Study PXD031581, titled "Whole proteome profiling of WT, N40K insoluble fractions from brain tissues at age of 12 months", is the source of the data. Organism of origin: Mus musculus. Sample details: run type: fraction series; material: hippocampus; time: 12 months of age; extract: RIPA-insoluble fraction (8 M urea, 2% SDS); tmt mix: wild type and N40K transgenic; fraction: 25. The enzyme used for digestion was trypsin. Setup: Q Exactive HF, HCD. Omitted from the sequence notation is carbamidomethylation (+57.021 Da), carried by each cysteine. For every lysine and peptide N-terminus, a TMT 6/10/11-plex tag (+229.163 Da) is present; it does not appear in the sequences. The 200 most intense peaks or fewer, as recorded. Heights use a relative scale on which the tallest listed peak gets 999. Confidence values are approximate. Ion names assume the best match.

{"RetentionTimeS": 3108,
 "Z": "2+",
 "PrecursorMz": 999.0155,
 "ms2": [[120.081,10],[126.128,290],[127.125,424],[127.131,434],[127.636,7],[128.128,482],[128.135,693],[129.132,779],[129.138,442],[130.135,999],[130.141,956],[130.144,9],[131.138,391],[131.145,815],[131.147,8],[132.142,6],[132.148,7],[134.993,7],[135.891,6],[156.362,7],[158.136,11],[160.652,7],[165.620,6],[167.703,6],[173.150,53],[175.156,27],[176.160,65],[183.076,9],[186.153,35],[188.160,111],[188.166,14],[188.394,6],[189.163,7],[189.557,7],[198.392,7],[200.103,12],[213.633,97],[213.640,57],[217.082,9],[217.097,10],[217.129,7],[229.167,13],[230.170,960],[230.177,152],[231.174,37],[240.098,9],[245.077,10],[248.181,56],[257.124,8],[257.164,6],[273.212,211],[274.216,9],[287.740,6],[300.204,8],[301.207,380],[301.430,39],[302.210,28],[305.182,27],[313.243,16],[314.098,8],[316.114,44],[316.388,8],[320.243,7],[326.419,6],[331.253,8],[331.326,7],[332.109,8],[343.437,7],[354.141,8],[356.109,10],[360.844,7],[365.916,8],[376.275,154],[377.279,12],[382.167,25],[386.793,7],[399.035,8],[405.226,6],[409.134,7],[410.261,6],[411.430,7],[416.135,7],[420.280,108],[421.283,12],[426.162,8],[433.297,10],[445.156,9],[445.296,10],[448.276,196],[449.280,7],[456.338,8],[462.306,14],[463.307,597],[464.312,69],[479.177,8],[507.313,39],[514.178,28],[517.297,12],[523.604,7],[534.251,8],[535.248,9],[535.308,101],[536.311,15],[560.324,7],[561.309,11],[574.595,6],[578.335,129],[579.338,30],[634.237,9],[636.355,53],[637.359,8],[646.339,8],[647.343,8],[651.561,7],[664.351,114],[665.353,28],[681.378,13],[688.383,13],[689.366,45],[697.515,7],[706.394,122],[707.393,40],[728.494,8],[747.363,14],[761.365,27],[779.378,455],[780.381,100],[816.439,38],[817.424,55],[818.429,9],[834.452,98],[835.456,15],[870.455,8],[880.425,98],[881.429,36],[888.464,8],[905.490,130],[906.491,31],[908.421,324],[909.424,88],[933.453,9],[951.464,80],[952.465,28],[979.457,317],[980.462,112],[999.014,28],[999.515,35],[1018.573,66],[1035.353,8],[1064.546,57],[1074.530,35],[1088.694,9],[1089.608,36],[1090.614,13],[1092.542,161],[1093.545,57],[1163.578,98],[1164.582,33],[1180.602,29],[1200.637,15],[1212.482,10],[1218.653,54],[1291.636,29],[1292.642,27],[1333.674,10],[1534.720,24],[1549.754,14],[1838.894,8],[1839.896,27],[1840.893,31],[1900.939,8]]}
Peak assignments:
m/z 120.08: imm. F
m/z 126.13: reporter
m/z 127.13: reporter
m/z 127.13: reporter
m/z 128.13: reporter
m/z 128.14: reporter
m/z 129.13: reporter
m/z 129.14: reporter
m/z 130.14: reporter
m/z 130.14: reporter
m/z 130.14: reporter
m/z 131.14: reporter
m/z 131.15: reporter
m/z 131.15: reporter
m/z 132.14: reporter 13C
m/z 132.15: reporter 13C
m/z 200.10: AQ internal
m/z 217.08: SE internal
m/z 230.17: whole tag
m/z 231.17: whole tag 13C
m/z 245.08: ED internal
m/z 257.12: QQ internal
m/z 273.21: a1
m/z 274.22: a1 13C
m/z 301.21: b1
m/z 302.21: b1 13C
m/z 314.10: SED-H2O internal
m/z 316.11: DEA internal
m/z 332.11: SED internal
m/z 376.28: y1
m/z 377.28: y1 13C
m/z 420.28: a2
m/z 421.28: a2 13C
m/z 445.16: EDEA internal
m/z 445.30: y2-H2O
m/z 448.28: b2
m/z 449.28: b2 13C
m/z 463.31: y2
m/z 464.31: y2 13C
m/z 479.18: FSED internal
m/z 507.31: a3
m/z 517.30: b3-H2O
m/z 535.31: b3
m/z 536.31: b3 13C
m/z 560.32: y3-H2O
m/z 561.31: y3-NH3
m/z 578.34: y3
m/z 579.34: y3 13C
m/z 636.36: a4
m/z 637.36: a4 13C
m/z 646.34: b4-H2O
m/z 664.35: b4
m/z 665.35: b4 13C
m/z 688.38: y4-H2O
m/z 689.37: y4-NH3
m/z 706.39: y4
m/z 707.39: y4 13C
m/z 761.37: b5-H2O
m/z 779.38: b5
m/z 780.38: b5 13C
m/z 816.44: y5-H2O
m/z 817.42: y5-NH3
m/z 818.43: y5-NH3 13C
m/z 834.45: y5
m/z 835.46: y5 13C
m/z 880.43: a6
m/z 881.43: a6 13C
m/z 888.46: y6-NH3
m/z 905.49: y6
m/z 906.49: y6 13C
m/z 908.42: b6
m/z 909.42: b6 13C
m/z 951.46: a7
m/z 952.47: a7 13C
m/z 979.46: b7
m/z 980.46: b7 13C
m/z 999.01: precursor^2
m/z 999.52: precursor^2 13C
m/z 1018.57: y7
m/z 1064.55: a8
m/z 1074.53: b8-H2O
m/z 1089.61: y8
m/z 1090.61: y8 13C
m/z 1092.54: b8
m/z 1093.55: b8 13C
m/z 1163.58: b9
m/z 1164.58: b9 13C
m/z 1200.64: y9-H2O
m/z 1218.65: y9
m/z 1291.64: b10
m/z 1292.64: b10 13C
m/z 1333.67: y10
m/z 1534.72: b12
m/z 1549.75: y12
Candidate sequences:
1. AFSEDEALAQQDSK (firm)
PTMs: only the fixed ones
Elemental formula: C80[13C]8H139N19[15N]2O31
Calculated monoisotopic mass: 1996.0155 Da
Error: +0.5 ppm
Matched intensity: 91%
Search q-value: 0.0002
From protein: Rho GTPase-activating protein 39 (Arhgap39, P59281)
Location: 595-608
Taxon: Mus musculus
Order taken from the database: none